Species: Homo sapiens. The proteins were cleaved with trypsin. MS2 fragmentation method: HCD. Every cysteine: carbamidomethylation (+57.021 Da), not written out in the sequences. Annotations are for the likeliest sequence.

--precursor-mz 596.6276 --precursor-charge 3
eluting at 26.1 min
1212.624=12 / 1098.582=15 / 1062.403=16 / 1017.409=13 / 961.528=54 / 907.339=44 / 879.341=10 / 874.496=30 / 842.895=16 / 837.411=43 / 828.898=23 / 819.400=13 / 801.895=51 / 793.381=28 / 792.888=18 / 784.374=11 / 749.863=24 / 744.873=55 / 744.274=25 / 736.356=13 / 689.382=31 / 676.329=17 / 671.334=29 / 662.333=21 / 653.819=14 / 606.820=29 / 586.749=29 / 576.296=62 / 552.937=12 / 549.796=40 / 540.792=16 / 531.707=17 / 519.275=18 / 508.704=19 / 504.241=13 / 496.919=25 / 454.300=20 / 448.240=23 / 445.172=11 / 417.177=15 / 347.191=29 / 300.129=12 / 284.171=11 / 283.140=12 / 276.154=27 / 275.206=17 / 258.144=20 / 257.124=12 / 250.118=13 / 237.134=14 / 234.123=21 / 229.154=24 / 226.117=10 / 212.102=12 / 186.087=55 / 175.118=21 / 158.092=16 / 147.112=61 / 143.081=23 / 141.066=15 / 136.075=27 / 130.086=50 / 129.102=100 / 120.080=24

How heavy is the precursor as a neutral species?
That works out to 1786.861 Da: (m/z − 1.00728) × 3.

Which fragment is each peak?
147.112 y1
276.154 y2
347.191 y3
448.240 y4
519.275 y5
576.296 y6
689.382 y7
874.496 y9
961.528 y10
1098.582 y11
549.796 y11^2+
1212.624 y12
606.820 y12^2+
671.334 y13^2+
744.873 y14^2+
496.919 y14^3+
801.895 y15^2+
837.411 y16^2+
186.087 b2
300.129 b3
129.102 y1-H2O
130.086 y1-NH3
258.144 y2-H2O
540.792 y11-H2O^2+
662.333 y13-H2O^2+
736.356 y14-NH3^2+
792.888 y15-H2O^2+
793.381 y15-NH3^2+
828.898 y16-NH3^2+
158.092 a2
120.080 Imm-F

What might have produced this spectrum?
1. [Carbamyl]-AANFENHSGKLGATAEK - 99%